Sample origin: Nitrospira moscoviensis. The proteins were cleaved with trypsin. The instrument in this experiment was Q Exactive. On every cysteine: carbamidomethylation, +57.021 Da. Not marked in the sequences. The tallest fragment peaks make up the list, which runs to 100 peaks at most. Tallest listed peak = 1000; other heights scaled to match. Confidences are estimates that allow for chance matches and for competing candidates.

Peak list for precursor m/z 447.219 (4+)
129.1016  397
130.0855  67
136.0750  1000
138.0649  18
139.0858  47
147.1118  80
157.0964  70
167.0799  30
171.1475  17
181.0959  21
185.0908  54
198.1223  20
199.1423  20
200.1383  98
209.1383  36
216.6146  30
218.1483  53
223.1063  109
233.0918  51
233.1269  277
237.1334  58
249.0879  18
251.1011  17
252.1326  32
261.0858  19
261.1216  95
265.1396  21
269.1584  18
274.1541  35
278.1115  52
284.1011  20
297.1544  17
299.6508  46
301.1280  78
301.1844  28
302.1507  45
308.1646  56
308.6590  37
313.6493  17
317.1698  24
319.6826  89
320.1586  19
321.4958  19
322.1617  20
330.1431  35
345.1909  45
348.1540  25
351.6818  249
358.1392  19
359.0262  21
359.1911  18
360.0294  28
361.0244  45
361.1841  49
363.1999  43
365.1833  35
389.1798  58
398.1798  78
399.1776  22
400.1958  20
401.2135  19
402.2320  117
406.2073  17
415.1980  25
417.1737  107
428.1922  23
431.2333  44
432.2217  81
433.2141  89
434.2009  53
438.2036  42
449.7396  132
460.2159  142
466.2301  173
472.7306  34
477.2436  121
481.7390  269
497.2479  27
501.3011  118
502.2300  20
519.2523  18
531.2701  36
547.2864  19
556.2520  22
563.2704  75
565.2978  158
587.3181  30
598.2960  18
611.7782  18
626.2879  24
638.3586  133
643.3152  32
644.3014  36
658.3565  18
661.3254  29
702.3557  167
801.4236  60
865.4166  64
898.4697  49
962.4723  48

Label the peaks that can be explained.
147.1118,y1
218.1483,y2
365.1833,y3
466.2301,y4
565.2978,y5
702.3557,y6
351.6818,y6^2+
865.4166,y7
433.2141,y7^2+
962.4723,y8
481.7390,y8^2+
321.4958,y8^3+
563.2704,y9^2+
200.1383,b2
363.1999,b3
477.2436,b4
661.3254,b6
129.1016,y1-18
130.0855,y1-17
301.1844,y3-64
348.1540,y3-17
402.2320,y4-64
501.3011,y5-64
547.2864,y5-18
638.3586,y6-64
319.6826,y6-64^2+
801.4236,y7-64
401.2135,y7-64^2+
898.4697,y8-64
449.7396,y8-64^2+
472.7306,y8-18^2+
531.2701,y9-64^2+
345.1909,b3-18
460.2159,b4-17
643.3152,b6-18
644.3014,b6-17
322.1617,b6-18^2+
157.0964,internal-PS-28
167.0799,internal-PS-18
185.0908,internal-PS
209.1383,internal-HV-28
223.1063,internal-SY-28
233.0918,internal-SY-18
233.1269,internal-YP-28
237.1334,internal-HV
249.0879,internal-TM[Oxidation]
251.1011,internal-SY
261.1216,internal-YP
278.1115,internal-YN
301.1280,internal-YH
398.1798,internal-PYH
400.1958,internal-YHV
406.2073,internal-KYN
497.2479,internal-PYHV
598.2960,internal-PYHVT
136.0750,immonium Y

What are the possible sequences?
AKYNPSYPYHVTM[Oxidation]AK (prob. 99%)

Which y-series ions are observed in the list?
y1, y2, y3, y4, y5, y6, y7, y8 and y9.